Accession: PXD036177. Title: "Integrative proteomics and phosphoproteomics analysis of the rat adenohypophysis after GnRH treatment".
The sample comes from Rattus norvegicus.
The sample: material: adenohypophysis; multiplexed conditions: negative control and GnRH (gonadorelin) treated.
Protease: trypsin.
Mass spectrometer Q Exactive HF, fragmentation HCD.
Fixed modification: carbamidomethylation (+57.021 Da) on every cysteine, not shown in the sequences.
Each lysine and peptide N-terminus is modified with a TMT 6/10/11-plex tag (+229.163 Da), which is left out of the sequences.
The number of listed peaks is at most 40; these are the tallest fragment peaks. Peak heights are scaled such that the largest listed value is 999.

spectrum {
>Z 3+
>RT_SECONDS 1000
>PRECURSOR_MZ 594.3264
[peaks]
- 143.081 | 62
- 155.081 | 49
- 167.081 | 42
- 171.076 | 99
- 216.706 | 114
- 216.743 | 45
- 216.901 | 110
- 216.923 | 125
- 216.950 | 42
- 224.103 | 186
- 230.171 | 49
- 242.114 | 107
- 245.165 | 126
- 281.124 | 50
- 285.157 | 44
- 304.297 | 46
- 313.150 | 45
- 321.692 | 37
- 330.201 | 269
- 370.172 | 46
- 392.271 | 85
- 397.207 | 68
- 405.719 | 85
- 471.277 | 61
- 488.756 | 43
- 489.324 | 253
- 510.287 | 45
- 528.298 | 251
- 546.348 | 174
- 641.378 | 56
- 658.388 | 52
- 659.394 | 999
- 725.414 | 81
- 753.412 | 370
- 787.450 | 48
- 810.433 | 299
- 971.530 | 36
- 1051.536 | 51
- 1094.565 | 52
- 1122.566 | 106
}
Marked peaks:
* 489.324 = y2 +P[Oxidation]K
* 245.165 = y2++
* 546.348 = y3 +G
* 659.394 = y4 +P[Oxidation]
* 330.201 = y4++
* 787.450 = y6 +GA
* 971.530 = y8 +PS
* 471.277 = b3 +GPS
* 528.298 = b4 +G
* 753.412 = b6 +PQ
* 810.433 = b7 +G
* 1051.536 = b10 +PSG
* 1122.566 = b11 +A
* 641.378 = y4-H2O
* 321.692 = y4-NH3++
* 510.287 = b4-H2O
* 725.414 = a6
* 143.081 = internal P[Oxidation]G-CO
* 155.081 = internal GP
* 171.076 = internal P[Oxidation]G
* 224.103 = internal PSG-H2O
* 242.114 = internal PSG
* 313.150 = internal PSGA
* 370.172 = internal SGPQ
* 230.171 = cleaved tag
Likeliest peptide: GPSGPQGPSGAP[Oxidation]GP[Oxidation]K - fairly high
Chemical formula: C71[13C]8H127N19[15N]2O25
Precursor mass error: +3.0 ppm
Organism: Rattus norvegicus
Observed mass: 1779.957 Da
Residues the ladder does not order: G1-S3, P5-Q6, P8-S9, P14-K15